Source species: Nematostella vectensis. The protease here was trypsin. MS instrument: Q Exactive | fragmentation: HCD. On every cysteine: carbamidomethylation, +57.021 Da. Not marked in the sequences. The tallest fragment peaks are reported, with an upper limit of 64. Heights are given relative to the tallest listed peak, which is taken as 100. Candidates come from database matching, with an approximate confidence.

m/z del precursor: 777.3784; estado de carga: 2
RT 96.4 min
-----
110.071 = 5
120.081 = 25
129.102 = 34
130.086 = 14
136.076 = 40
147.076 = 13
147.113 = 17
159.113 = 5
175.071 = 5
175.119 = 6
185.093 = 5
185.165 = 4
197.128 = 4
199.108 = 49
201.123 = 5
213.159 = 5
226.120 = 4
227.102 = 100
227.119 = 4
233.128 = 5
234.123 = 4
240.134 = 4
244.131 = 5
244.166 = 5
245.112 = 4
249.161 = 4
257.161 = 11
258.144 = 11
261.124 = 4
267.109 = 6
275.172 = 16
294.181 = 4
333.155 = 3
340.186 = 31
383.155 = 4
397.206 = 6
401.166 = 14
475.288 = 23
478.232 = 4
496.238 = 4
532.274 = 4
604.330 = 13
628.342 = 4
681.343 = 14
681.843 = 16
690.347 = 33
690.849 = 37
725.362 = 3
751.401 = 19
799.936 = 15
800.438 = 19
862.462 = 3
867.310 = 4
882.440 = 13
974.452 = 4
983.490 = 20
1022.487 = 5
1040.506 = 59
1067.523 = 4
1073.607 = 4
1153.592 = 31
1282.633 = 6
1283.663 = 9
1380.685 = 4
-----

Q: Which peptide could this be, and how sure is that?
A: SSPELGTMFESIQK
Confidence: very high, 99%

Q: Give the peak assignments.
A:
120.081  immonium F
129.102  y1-H2O
130.086  y1-NH3
147.076  a2
147.113  y1
175.071  b2
185.093  SP internal
199.108  PE-CO internal
201.123  SI internal
227.102  PE internal
244.131  a3
257.161  y2-H2O
258.144  y2-NH3
275.172  y2
340.186  PEL internal
383.155  b4-H2O
397.206  PELG internal
401.166  b4
475.288  y4
496.238  b5-H2O
604.330  y5
681.343  y12-H2O²⁺
681.843  y12-H2O²⁺ isotope
690.347  y12²⁺
690.849  y12²⁺ isotope
751.401  y6
882.440  y7
983.490  y8
1040.506  y9
1153.592  y10
1282.633  y11

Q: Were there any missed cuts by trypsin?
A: No site was missed.

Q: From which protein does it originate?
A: TATA-binding protein interacting (TIP20) domain-containing protein (NEMVEDRAFT_v1g128612, A7SR98), residues 63 to 76.

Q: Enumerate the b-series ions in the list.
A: b2 and b4.

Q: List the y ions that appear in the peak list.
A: y1, y2, y4, y5, y6, y7, y8, y9, y10, y11 and y12.